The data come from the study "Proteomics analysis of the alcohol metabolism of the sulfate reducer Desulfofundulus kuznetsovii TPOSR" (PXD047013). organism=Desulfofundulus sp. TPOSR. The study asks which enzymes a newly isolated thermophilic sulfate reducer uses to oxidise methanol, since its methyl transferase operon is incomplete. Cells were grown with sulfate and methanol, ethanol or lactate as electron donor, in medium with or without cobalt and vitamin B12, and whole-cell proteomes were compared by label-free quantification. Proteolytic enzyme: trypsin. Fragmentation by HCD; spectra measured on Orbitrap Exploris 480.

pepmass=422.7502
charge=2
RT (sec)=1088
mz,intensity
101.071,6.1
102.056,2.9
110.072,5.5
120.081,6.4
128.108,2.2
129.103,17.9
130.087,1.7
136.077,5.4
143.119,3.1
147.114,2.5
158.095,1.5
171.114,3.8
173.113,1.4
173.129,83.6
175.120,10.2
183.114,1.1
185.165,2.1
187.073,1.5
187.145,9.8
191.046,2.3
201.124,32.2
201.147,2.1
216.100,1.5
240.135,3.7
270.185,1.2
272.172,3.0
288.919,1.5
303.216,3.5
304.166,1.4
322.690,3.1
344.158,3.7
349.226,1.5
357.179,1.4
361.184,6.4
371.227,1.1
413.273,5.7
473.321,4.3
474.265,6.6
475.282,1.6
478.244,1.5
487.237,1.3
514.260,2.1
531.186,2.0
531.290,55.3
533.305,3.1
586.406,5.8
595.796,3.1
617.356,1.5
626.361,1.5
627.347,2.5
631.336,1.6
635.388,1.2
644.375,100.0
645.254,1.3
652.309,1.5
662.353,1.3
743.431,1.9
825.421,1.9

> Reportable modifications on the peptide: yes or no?
No.

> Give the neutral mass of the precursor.
M = (m/z − 1.00728) × 2 = 843.486 Da.

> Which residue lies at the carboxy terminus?
Arginine, i.e. R.

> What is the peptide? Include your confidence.
TVIGLGER
Assignment confidence: almost certain

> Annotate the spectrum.
imm(E) 102.06, internal IG-CO 143.12, y1-NH3 158.10, internal IG 171.11, a2 173.13, y1 175.12, b2-H2O 183.11, internal GE 187.07, b2 201.12, y2 304.17, y6²⁺ 322.69, y3-NH3 344.16, internal GLGE 357.18, y3 361.18, b4 371.23, y4 474.27, y5-NH3 514.26, y5 531.29, y6-H2O 626.36, y6-NH3 627.35, y6 644.38, y7 743.43

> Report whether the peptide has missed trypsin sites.
Missed sites: 0.